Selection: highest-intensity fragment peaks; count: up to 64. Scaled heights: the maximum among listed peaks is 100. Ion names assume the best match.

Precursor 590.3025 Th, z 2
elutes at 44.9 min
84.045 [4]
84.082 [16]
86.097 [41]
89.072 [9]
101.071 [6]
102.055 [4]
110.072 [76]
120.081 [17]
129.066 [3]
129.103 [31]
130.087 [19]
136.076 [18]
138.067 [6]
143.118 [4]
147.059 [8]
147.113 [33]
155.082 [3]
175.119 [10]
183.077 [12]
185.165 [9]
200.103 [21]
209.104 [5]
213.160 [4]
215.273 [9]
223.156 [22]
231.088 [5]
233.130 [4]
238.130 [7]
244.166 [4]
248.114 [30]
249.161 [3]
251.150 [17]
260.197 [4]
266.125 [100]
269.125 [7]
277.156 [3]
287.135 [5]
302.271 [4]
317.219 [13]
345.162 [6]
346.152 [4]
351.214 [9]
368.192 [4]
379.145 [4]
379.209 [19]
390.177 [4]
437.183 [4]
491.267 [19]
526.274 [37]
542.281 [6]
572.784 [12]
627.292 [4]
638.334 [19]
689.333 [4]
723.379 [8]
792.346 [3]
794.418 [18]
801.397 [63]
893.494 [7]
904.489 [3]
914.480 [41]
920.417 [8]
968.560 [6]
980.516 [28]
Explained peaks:
147.113 → y1
260.197 → y2
317.219 → y3
491.267 → y4
638.334 → y5
801.397 → y6
914.480 → y7
526.274 → y8++
129.066 → b2
266.125 → b3
379.209 → b4
920.417 → b8
129.103 → y1-H2O
130.087 → y1-NH3
248.114 → b3-H2O
101.071 → a2
238.130 → a3
351.214 → a4
209.104 → int AH
223.156 → int HI-CO
249.161 → int IY-CO
251.150 → int HI
277.156 → int IY
345.162 → int C[+71.0371]GL
379.145 → int FC[+71.0371]G
84.082 → immonium K-NH3
86.097 → immonium L/I
110.072 → immonium H
120.081 → immonium F
136.076 → immonium Y
Possible identities:
1. GAHIYFC[+71.0371]GLK: medium
Observed mass: 1178.590 Da

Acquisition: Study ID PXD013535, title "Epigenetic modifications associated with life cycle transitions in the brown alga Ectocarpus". Derived from Ectocarpus siliculosus. Proteins were subjected to digestion with trypsin. Spectra from Q Exactive HF-X, fragmentation method HCD.